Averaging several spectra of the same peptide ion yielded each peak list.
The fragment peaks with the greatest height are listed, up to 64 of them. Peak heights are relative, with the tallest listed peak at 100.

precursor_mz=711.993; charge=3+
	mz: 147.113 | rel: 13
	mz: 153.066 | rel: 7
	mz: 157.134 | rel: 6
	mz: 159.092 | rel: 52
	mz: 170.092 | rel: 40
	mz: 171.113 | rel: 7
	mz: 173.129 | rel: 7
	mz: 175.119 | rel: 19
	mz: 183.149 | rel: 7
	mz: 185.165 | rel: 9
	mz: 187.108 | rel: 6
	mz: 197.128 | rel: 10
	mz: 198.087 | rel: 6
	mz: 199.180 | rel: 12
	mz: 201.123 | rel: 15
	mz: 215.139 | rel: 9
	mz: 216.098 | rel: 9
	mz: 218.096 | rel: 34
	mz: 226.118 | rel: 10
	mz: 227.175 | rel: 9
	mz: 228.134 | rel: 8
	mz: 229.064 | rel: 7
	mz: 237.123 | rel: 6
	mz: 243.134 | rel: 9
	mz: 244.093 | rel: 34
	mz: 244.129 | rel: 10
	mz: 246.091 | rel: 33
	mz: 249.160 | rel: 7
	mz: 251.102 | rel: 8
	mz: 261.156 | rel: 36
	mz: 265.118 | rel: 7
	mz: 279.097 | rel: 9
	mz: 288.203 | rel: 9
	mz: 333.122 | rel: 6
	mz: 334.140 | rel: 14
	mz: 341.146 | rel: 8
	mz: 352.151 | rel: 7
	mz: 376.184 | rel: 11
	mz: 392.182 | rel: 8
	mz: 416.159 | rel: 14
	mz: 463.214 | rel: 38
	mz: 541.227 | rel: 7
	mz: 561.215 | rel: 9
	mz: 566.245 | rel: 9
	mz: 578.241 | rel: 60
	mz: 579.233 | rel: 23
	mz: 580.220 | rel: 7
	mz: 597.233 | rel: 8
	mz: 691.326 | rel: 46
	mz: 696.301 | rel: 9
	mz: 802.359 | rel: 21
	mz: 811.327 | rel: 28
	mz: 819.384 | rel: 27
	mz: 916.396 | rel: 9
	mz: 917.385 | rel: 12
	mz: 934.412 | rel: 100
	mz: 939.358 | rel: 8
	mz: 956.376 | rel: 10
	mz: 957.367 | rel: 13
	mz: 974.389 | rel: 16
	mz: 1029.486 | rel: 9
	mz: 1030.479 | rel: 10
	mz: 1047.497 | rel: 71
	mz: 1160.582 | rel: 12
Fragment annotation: y1 at 147.113; y2 at 261.156; y3 at 376.184; y4 at 463.214; y5 at 578.241; y6 at 691.326; y7 at 819.384; y8 at 934.412; y9 at 1047.497; y10 at 1160.582; b2 at 246.091; b3 at 333.122; b5 at 597.233; b6 at 696.301; b7 at 811.327; b8 at 974.389; y2-17 at 244.129; y5-17 at 561.215; y7-17 at 802.359; y8-18 at 916.396; y8-17 at 917.385; y9-18 at 1029.486; b2-17 at 229.064; b4-18 at 416.159; b8-18 at 956.376; b8-17 at 957.367; a2 at 218.096; internal II-28 at 199.180; internal N(+0.98)Q-28 at 216.098; internal II at 227.175; internal TY-28 at 237.123; internal N(+0.98)Q at 244.093; internal DY-28 at 251.102; internal TY at 265.118; internal DY at 279.097; internal STY-18 at 334.140; internal STY at 352.151; internal DYI at 392.182; internal YVDY at 541.227; y9-18 iso1 at 1030.479
Shortlist:
- NMSTYVDYIIN(+0.98)QIDSDNK (almost certain, 99%)
Theoretical neutral mass: 2132.9572 Da; Matched intensity: 73%; Bonds covered: 15 of 17; Protein match: Outer membrane porin F (ompF, P02931)

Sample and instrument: Organism(s): Escherichia coli. Ions fragmented via HCD.